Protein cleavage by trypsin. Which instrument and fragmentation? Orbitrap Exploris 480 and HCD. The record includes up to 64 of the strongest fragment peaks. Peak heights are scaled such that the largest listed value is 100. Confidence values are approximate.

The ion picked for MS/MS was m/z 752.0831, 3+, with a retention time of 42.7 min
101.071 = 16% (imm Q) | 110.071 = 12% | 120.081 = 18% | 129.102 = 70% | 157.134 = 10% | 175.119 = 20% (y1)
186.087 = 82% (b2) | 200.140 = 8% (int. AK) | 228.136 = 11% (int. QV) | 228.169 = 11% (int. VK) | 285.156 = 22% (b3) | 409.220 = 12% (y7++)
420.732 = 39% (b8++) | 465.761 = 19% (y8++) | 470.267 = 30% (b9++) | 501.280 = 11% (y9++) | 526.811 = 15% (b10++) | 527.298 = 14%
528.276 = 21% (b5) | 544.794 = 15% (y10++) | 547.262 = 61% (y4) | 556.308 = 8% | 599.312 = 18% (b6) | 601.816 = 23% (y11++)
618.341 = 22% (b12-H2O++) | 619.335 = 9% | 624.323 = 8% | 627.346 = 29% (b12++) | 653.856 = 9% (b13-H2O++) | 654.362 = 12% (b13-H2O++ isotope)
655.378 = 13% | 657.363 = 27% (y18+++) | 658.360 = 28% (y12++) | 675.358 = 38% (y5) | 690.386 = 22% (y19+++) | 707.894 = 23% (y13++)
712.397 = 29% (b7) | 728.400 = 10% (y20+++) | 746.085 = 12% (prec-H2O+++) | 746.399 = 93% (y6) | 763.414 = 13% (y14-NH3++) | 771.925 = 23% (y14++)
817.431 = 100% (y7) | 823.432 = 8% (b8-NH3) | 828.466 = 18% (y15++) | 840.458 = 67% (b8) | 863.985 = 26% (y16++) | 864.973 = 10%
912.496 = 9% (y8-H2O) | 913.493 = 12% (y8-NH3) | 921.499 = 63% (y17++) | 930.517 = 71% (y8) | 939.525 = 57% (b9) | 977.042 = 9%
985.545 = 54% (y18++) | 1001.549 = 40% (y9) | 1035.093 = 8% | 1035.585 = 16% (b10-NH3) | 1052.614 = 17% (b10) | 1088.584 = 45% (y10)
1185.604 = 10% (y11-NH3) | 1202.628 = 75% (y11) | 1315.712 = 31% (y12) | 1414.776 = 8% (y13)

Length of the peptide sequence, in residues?
Number of residues: 21.

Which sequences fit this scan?
ANVKDALQVLNSALAAKGWER
Reliability: near certain
Not ruled out: n/a